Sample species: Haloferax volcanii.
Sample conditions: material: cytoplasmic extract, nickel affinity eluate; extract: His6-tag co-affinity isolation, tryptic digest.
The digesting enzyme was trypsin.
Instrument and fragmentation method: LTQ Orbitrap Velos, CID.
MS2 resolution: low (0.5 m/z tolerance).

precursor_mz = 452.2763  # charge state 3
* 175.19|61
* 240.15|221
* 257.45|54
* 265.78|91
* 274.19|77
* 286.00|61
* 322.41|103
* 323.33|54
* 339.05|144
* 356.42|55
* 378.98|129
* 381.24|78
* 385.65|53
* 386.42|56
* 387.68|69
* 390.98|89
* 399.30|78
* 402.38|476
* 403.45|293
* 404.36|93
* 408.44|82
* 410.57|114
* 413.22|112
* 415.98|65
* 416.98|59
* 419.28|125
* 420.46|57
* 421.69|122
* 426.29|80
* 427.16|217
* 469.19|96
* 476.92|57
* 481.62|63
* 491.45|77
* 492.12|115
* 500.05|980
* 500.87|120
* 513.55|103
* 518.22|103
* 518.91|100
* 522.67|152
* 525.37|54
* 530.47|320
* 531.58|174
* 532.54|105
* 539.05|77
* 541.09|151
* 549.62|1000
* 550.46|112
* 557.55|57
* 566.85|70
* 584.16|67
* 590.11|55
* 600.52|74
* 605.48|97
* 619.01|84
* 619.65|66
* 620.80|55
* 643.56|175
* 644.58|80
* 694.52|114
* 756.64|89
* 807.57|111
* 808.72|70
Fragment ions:
175.19 y(1)
274.19 y(2)
402.38 y(3)
530.47 y(4)
265.78 y(4) 2+
643.56 y(5)
322.41 y(5) 2+
756.64 y(6)
378.98 y(6) 2+
500.05 y(8) 2+
549.62 y(9) 2+
413.22 b(7) 2+
240.15 b(2)-H2O
694.52 b(6)-H2O
807.57 b(7)-H2O
644.58 y(5) 13C
808.72 b(7)-H2O 13C
Match: EQVNKLLKQVR, probability 99%
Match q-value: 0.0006
Neutral mass: 1353.807 Da
Stretches of unproven order: E1-Q2, N4-K5